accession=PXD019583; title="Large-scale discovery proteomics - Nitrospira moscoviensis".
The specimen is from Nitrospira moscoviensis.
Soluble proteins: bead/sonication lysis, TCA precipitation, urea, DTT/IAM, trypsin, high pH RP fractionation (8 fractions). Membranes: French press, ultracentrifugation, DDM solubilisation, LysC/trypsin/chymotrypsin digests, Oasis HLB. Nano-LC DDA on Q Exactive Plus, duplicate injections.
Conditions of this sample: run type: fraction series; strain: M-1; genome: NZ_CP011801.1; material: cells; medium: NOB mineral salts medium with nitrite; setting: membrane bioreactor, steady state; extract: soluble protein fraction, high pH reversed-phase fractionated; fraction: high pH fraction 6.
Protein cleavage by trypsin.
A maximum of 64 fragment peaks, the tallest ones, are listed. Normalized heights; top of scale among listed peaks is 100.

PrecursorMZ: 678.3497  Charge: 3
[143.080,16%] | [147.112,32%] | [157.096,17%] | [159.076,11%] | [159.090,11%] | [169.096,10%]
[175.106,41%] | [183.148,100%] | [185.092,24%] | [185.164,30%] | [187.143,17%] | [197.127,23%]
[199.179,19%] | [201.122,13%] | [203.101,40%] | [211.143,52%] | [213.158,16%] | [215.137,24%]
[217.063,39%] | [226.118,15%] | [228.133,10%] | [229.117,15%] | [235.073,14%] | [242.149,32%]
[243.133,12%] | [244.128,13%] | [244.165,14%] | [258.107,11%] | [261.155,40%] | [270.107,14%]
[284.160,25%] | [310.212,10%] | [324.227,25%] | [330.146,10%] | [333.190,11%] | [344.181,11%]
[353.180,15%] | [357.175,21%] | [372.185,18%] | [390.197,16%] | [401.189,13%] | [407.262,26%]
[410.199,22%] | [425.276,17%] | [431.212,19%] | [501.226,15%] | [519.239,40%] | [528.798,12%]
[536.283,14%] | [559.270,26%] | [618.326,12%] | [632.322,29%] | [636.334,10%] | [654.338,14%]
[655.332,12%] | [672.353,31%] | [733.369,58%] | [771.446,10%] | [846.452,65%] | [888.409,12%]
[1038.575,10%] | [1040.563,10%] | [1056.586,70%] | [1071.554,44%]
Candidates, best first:
- TTVEQIM(ox)SAPILTIEENK [almost certain, 99%]
Modifications: oxidation on M7 | Chemical formula: C87H149N21O32S | Mass error: -6.2 ppm | Backbone bonds with an ion: 12 of 17 | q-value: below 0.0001 | From protein: CBS domain-containing protein (NITMOv2_1775, A0A0K2GB69) | Residues: 69-86 | Neutral mass: 2032.027 Da
Interpreted peaks:
y(1) 147.11
y(2) 261.16
y(3) 390.20
y(4) 519.24
y(5) 632.32
y(6) 733.37
y(7) 846.45
y(9) 1056.59
y(9) 2+ 528.80
b(2) 203.10
b(4) 431.21
b(5) 559.27
b(6) 672.35
y(2)-NH3 244.13
y(3)-H2O 372.19
y(4)-H2O 501.23
y(9)-H2O 1038.58
b(2)-H2O 185.09
b(3)-H2O 284.16
b(6)-H2O 654.34
b(6)-NH3 655.33
b(8)-H2O 888.41
a(2) 175.11
int SA 159.08
int AP 169.10
int PI-CO 183.15
int LT-CO 187.14
int LT-H2O 197.13
int TV 201.12
int PI 211.14
int LT 215.14
int M(ox)S-H2O 217.06
int VE 229.12
int M(ox)S 235.07
int QI 242.15
int IE 243.13
int EQ 258.11
int PIL 324.23
int TIE 344.18
int VEQ 357.18
int PILT 425.28